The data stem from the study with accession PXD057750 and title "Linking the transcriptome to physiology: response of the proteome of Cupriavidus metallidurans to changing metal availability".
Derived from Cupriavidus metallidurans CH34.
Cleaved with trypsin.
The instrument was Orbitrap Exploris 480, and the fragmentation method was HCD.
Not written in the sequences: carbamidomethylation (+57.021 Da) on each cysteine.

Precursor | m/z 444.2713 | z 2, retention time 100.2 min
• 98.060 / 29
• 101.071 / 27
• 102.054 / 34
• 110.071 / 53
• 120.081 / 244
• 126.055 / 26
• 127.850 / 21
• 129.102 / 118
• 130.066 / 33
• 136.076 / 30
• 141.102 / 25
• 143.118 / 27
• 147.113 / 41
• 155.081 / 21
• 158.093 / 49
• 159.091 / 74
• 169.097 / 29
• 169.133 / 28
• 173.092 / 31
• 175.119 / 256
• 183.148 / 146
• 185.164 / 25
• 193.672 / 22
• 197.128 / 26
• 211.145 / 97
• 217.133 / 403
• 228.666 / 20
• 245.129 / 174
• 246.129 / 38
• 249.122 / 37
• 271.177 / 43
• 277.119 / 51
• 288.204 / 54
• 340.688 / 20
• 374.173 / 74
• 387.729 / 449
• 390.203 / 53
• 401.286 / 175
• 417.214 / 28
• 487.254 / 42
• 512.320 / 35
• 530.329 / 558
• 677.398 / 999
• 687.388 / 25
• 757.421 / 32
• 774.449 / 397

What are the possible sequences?
LPFELLR (prob. 99%)

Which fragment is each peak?
mz,ion
175.12,y1
288.20,y2
401.29,y3
530.33,y4
677.40,y5
774.45,y6
387.73,y6(2+)
211.15,b2
487.25,b4
158.09,y1-NH3
271.18,y2-NH3
512.32,y4-H2O
757.42,y6-NH3
183.15,a2
217.13,internal PF-CO
245.13,internal PF
249.12,internal FE-CO
277.12,internal FE
374.17,internal PFE
390.20,internal FEL
102.05,immonium E
120.08,immonium F

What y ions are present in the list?
y1, y2, y3, y4, y5 and y6.

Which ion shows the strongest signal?
mz=677.398; ion=y5; description=the last 5 residues (FELLR), charge 1+

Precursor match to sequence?
m/z (calc) = 444.2711; error = +0.5 ppm.